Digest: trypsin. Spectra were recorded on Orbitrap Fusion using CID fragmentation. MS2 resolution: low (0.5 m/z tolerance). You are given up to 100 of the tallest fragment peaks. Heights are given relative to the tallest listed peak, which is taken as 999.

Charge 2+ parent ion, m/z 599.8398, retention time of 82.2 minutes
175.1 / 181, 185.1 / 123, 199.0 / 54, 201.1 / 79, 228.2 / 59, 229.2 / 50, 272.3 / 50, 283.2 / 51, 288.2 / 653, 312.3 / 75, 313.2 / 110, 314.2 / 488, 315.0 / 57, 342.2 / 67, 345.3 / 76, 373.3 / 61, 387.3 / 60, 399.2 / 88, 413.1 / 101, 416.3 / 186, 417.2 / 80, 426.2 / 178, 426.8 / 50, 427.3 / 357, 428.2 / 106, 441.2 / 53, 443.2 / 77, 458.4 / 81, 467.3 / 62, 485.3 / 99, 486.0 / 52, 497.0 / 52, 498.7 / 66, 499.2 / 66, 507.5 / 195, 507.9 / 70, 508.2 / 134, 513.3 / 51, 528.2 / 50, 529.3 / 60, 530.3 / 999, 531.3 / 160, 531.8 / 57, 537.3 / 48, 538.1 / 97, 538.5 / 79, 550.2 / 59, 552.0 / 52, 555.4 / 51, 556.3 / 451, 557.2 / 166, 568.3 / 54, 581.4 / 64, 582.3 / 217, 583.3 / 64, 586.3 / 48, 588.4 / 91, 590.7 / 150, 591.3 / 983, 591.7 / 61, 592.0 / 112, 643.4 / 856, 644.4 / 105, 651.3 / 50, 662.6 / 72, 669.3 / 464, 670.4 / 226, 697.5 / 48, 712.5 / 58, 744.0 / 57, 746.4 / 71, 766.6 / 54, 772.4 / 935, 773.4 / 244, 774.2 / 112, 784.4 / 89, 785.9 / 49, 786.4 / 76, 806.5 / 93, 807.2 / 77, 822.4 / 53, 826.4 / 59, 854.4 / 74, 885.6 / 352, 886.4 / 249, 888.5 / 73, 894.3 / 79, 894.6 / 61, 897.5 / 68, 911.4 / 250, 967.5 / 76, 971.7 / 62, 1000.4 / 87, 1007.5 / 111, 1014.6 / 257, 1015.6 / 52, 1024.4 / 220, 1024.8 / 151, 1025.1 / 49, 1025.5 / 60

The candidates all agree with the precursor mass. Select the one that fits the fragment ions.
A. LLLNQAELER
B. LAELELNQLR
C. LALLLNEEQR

Answer B: LAELELNQLR. For the b and y ions, the match counts are 5 for A, 17 for B and 5 for C.

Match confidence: firm, 99%
What each peak is: y1 = 175.1, b2 = 185.1, y2 = 288.2, b3 = 314.2, y3-NH3 or a4 = 399.2, y3 = 416.3, b4 = 427.3, b4 13C = 428.2, y4-NH3 = 513.3, y4 = 530.3, y4 13C = 531.3, b5 = 556.3, b5 13C = 557.2, prec-H2O 2+ = 591.3, y5 = 643.4, y5 13C = 644.4, b6-H2O = 651.3, b6 = 669.3, b6 13C = 670.4, y6 = 772.4, y6 13C = 773.4, y7 = 885.6, b8 = 911.4, b9-NH3 = 1007.5, y8 = 1014.6, y8 13C = 1015.6, b9 = 1024.4